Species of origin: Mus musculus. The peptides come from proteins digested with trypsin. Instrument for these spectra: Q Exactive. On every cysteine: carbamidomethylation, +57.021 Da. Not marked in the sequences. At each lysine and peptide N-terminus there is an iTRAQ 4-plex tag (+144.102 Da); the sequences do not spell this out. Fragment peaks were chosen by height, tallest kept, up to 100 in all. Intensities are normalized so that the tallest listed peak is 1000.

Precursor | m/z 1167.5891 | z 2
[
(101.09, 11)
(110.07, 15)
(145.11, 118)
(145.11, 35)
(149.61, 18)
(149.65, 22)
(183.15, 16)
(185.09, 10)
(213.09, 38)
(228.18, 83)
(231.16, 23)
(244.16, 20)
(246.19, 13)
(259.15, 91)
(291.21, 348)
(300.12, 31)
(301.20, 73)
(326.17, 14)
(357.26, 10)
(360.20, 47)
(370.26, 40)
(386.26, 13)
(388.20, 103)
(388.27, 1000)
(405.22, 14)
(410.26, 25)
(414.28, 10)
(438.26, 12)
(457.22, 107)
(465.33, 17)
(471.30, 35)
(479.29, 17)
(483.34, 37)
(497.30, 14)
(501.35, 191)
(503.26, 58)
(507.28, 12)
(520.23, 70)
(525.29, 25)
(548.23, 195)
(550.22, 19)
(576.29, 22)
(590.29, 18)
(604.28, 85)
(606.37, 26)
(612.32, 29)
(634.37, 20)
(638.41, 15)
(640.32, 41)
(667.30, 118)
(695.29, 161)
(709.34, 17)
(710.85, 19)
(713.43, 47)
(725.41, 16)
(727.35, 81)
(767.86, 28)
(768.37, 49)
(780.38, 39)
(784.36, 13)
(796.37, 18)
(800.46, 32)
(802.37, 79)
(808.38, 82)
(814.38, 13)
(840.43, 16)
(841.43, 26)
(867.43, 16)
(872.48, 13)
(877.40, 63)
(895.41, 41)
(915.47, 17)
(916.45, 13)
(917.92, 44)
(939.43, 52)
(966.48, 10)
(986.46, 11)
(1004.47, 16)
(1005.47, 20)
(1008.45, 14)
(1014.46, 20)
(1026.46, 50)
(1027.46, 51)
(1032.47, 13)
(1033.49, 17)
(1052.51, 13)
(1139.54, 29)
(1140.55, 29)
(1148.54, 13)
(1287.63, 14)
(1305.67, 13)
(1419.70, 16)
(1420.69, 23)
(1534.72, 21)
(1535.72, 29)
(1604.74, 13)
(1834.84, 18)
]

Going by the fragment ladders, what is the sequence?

The precursor, m/z 1167.5891 with charge state 2+, has neutral mass 2333.164 Da.

The y ions, taken from the C-terminus, build up from water plus a proton (19.018):
y1 291.21: +272.19 = K(+144.10)
y2 388.27: +97.06 = P
y3 501.35: +113.08 = L/I
y5 713.43: +212.08 = possibly D + P
y6 800.46: +87.03 = S
Gap from the last y ion to MH+: 1533.71 = an open gap

From a start of one proton (1.007), the b ions read from the N-terminal end:
b1 259.15: +258.14 = N with the terminal +144.10
b2 388.20: +129.05 = E
b3 548.23: +160.03 = C(+57.02)
b4 695.29: +147.06 = F
b5 808.38: +113.09 = L/I
b6 895.41: +87.03 = S
b7 1032.47: +137.06 = H
b9 1419.70: +387.23 = possibly D + K(+144.10)
b10 1534.72: +115.02 = D

The steps fix NECFLSH[387.23 Da]DS[212.08 Da]LPK, where a mass stands for residues that they leave open. Any L could be I.

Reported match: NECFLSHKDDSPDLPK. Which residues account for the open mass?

387.23 Da is K[iTRAQ4plex]D, whose residues add up to 387.224.
212.08 Da is PD, whose residues add up to 212.080.
Total: 2333.169 Da calculated, 2333.164 Da from the precursor.

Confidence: confident, 99%
Explained peaks: y1 at 291.21 | y2 at 388.27 | y3 at 501.35 | y5 at 713.43 | y6 at 800.46 | b1 at 259.15 | b2 at 388.20 | b3 at 548.23 | b4 at 695.29 | b5 at 808.38 | b6 at 895.41 | b7 at 1032.47 | b9 at 1419.70 | b10 at 1534.72 | b10(2+) at 767.86 | y2-H2O at 370.26 | y3-H2O at 483.34 | b6-H2O at 877.40 | b7-H2O at 1014.46 | b11-H2O(2+) at 802.37 | a1 at 231.16 | a2 at 360.20 | a3 at 520.23 | a4 at 667.30 | a5 at 780.38 | a7 at 1004.47 | SP internal at 185.09 | PD internal at 213.09 | DSP internal at 300.12 | PDL internal at 326.17 | HK internal at 410.26 | SHK-H2O internal at 479.29 | SHK internal at 497.30 | KDD internal at 503.26 | HKD internal at 525.29 | KDDS internal at 590.29 | SHKD internal at 612.32 | HKDD internal at 640.32 | immonium H at 110.07 | cleaved tag at 145.11 | b10(2+) 13C at 768.37 | a7 13C at 1005.47 | b9 13C at 1420.69 | b10 13C at 1535.72